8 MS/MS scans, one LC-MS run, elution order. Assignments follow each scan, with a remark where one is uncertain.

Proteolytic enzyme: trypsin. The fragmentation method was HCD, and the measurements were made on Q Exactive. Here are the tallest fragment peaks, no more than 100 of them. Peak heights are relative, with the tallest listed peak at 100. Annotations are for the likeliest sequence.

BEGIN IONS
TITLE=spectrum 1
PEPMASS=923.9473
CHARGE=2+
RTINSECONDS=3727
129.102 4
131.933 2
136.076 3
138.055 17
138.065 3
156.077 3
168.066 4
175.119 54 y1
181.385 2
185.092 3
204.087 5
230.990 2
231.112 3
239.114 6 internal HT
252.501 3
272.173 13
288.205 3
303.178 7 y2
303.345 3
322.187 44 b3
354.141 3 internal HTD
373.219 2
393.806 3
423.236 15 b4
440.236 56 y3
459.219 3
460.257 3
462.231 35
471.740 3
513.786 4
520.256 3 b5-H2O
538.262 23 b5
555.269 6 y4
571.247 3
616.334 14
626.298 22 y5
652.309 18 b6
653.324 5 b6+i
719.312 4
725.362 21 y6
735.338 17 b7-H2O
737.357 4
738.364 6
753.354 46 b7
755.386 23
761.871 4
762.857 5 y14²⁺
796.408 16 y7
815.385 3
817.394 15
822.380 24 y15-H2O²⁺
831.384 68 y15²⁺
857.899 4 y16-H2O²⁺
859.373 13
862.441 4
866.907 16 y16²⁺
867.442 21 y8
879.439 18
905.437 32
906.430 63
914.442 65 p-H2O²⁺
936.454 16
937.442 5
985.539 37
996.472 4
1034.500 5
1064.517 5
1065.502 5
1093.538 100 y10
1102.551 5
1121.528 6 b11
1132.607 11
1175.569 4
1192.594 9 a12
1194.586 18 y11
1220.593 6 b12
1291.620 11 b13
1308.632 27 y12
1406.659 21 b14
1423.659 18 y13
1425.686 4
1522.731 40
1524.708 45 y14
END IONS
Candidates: {"LAHTDNTPEAAVADHQR via the M+1 peak": "very strong"}
Modified residues: none
Theoretical neutral mass: 1844.8765 Da
Neutral mass: 1845.880 Da (M+1 peak)
Order taken from the database: P8-E9

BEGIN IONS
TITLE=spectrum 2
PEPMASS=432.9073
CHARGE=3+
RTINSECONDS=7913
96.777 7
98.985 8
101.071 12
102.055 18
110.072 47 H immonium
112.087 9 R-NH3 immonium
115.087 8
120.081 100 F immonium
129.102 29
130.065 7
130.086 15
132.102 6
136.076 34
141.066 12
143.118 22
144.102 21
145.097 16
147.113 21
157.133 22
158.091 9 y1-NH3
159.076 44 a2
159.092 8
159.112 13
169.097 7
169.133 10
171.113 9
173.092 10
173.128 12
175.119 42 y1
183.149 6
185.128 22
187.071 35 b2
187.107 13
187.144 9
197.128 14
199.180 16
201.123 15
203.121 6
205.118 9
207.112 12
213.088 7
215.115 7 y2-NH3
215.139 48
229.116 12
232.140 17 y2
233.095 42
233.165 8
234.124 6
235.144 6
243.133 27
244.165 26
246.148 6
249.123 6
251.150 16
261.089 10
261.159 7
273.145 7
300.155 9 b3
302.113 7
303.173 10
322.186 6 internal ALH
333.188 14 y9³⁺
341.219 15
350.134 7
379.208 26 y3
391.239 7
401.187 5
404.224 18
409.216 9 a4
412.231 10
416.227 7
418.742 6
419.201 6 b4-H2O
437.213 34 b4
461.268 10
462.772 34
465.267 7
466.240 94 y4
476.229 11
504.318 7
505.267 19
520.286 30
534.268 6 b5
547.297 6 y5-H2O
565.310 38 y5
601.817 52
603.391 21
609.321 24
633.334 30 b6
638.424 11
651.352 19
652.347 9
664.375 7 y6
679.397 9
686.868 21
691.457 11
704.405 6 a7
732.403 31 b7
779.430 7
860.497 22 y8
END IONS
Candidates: {"DALHPVVVSFGR": "very strong"}
Modified residues: none
Theoretical neutral mass: 1295.6986 Da
Error: +1.1 ppm
Neutral mass: 1295.700 Da
Order taken from the database: D1-A2

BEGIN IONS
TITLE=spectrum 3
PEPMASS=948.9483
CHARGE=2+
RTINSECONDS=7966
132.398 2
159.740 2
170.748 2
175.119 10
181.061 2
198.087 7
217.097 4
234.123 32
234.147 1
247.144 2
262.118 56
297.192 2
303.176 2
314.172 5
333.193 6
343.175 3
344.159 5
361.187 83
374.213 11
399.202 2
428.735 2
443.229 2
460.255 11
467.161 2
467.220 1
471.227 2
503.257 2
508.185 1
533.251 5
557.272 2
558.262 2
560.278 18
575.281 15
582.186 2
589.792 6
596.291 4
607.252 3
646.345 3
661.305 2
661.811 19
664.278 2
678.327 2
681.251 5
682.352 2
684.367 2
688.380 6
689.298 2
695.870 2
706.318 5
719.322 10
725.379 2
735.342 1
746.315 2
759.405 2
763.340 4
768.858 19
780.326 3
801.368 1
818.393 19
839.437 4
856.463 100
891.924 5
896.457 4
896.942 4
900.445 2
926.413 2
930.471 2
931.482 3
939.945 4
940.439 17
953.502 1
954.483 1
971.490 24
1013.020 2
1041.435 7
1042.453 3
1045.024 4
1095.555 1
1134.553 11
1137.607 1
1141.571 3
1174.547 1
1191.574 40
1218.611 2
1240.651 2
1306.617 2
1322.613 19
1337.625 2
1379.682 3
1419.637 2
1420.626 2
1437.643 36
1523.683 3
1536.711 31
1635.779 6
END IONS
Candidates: unidentified
Neutral mass: 1895.882 Da

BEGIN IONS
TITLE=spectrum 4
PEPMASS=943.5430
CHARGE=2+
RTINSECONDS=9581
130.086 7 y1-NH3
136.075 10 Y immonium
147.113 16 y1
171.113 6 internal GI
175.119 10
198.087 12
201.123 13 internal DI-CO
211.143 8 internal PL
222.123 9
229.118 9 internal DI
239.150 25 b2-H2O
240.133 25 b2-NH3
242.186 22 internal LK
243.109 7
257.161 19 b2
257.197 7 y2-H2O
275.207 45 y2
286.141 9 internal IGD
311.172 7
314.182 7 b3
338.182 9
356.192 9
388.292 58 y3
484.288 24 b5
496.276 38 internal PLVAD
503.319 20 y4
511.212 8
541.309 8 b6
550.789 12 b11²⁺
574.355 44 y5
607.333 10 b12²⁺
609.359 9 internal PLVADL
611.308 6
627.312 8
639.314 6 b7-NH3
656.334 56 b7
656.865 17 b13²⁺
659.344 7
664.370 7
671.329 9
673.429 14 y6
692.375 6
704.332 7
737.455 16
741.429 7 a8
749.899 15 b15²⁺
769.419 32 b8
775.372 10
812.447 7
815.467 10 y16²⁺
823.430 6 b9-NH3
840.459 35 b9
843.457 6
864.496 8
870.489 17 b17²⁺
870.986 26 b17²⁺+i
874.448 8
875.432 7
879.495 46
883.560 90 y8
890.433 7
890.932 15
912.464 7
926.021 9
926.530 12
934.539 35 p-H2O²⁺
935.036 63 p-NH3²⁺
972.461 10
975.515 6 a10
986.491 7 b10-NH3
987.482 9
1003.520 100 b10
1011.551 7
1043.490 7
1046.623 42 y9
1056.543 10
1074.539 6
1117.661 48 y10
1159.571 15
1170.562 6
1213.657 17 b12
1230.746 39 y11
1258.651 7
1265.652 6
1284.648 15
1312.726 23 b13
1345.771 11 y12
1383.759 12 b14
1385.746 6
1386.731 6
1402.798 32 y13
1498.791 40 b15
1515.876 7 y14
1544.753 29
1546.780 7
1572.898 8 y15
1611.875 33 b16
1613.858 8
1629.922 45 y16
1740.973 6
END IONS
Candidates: {"K[+14.0157]NGGIGDIAYPLVADLKK": "weak"}
Neutral mass: 1885.071 Da

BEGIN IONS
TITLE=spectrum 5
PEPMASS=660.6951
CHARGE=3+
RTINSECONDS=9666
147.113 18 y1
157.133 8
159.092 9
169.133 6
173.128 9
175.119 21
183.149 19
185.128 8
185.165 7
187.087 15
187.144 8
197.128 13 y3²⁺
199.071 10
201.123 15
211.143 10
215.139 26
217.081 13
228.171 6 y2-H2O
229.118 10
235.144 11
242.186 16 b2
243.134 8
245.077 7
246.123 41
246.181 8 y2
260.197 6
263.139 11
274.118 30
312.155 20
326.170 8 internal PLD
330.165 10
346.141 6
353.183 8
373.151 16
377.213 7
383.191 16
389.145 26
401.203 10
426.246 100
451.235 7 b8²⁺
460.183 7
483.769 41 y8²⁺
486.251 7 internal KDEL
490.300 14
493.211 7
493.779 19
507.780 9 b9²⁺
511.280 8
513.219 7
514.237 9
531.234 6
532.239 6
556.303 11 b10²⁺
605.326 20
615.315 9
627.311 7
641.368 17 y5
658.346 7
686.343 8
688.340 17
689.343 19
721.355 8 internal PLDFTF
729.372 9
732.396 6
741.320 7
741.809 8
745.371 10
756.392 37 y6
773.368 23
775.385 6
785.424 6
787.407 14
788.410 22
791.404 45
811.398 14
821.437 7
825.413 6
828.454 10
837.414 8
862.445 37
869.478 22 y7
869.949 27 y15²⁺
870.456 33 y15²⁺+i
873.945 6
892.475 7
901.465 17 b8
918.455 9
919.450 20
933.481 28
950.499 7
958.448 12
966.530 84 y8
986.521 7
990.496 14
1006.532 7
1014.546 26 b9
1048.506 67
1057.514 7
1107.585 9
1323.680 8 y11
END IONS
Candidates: {"LKSE[+14.0157]GKDELPLDFTFVK": "weak", "LKSEGK[+14.0157]DELPLDFTFVK": "very weak", "LKSEGKD[+14.0157]ELPLDFTFVK": "very weak", "LKSEGKDE[+14.0157]LPLDFTFVK": "very weak"}
Neutral mass: 1979.063 Da

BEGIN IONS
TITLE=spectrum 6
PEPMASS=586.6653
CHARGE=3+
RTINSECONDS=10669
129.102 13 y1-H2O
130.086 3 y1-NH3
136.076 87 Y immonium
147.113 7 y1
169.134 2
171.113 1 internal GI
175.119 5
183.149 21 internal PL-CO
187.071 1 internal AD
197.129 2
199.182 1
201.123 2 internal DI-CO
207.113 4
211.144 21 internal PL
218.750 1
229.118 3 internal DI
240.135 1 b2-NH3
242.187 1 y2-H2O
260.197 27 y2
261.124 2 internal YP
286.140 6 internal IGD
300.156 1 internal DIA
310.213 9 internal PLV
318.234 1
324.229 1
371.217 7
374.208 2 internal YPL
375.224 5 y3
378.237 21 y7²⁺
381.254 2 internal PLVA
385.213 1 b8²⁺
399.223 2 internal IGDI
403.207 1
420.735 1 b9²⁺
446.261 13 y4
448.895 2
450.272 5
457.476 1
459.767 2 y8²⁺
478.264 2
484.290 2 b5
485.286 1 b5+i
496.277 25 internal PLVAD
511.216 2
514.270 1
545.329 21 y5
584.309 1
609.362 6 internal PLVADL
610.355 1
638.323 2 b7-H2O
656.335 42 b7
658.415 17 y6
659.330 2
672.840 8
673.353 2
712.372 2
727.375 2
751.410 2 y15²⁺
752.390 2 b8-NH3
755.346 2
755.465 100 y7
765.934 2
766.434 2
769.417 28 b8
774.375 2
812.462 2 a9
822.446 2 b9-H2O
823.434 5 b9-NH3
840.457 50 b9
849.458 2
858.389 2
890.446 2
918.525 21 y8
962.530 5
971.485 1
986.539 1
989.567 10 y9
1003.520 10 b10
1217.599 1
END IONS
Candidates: {"K[+14.0157]NGGIGDIAYPLVADLK": "weak", "KNGGIGD[+14.0157]IAYPLVADLK": "very weak"}
Neutral mass: 1756.974 Da

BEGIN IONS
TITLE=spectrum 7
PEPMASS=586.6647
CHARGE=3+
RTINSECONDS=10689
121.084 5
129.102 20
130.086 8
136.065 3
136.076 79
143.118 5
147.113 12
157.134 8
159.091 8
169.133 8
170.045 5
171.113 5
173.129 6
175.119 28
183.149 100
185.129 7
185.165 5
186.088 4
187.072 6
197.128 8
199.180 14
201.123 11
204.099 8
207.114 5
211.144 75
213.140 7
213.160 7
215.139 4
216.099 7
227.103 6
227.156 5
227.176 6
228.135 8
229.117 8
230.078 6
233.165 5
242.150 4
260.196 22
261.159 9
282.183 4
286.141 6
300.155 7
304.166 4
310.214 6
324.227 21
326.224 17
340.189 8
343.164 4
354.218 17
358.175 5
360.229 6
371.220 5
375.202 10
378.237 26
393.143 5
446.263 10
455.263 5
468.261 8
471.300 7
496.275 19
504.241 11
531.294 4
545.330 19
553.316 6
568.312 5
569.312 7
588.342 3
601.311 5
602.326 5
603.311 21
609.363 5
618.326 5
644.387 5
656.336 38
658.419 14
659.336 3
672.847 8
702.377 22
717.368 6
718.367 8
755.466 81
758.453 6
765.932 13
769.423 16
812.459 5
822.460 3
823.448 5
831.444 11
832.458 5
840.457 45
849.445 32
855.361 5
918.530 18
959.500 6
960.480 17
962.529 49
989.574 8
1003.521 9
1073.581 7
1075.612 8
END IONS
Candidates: no confident match
Neutral mass: 1756.972 Da

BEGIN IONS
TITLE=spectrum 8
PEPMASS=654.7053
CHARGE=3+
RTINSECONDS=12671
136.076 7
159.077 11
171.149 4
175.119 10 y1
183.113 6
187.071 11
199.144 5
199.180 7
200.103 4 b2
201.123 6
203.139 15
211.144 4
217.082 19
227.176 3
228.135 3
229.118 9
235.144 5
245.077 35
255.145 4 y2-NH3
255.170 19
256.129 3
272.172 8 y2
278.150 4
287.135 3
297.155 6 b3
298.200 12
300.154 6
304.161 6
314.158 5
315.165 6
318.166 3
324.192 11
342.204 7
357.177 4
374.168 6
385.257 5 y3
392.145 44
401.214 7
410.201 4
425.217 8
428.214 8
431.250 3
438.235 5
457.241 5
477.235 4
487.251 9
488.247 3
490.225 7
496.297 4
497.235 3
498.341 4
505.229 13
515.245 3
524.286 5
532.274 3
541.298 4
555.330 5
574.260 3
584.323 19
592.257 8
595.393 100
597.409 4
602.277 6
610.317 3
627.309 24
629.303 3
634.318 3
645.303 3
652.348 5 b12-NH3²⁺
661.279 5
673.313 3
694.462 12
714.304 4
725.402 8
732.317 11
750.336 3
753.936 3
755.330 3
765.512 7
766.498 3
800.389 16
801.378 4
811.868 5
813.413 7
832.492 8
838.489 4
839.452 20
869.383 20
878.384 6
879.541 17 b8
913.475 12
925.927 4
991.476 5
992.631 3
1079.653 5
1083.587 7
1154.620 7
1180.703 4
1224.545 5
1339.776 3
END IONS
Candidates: {"QAPRTLVITAPD[+57.0215]WAIPR": "very weak"}
Neutral mass: 1961.094 Da